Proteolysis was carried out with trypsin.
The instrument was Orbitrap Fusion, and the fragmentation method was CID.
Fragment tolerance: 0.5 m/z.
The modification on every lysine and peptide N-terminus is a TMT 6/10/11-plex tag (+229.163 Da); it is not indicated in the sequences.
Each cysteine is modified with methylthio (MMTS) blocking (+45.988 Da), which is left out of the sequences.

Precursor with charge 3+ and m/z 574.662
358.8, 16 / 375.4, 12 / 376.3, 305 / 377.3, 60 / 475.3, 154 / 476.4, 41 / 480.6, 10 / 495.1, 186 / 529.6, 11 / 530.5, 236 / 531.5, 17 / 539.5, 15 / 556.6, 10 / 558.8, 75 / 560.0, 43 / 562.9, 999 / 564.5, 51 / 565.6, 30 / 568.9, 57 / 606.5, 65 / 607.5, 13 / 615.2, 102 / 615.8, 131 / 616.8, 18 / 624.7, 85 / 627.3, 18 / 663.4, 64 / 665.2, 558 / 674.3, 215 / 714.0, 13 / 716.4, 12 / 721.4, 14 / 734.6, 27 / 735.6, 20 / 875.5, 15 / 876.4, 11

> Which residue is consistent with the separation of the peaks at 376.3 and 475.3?
A residue mass of 99.1, that of valine (V), matches the observed gap of 99.0.

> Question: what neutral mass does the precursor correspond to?
The value is 1720.964 Da, the product of (m/z − 1.00728) and 3.

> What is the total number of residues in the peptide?
The peptide has 13 residues.

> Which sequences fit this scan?
1. CLATGPGIASTVK (confidence 99%)

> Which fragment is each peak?
376.3 [y1+], 475.3 [y2+], 663.4 [y4+], 734.6 [y5+], 615.8 [y11++], 875.5 [b7+], 495.1 [b8++], 530.5 [b9++], 624.7 [b11++], 674.3 [b12++], 665.2 [b12-H2O++], 568.9 [prec-H2O+++], 377.3 [y1+ isotope], 476.4 [y2+ isotope], 876.4 [b7+ isotope]

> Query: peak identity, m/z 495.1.
The ion b8++ gives the peak at m/z 495.1; it corresponds to the first 8 residues (CLATGPGI), charge 2+.

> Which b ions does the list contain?
b7, b8, b9, b11 and b12.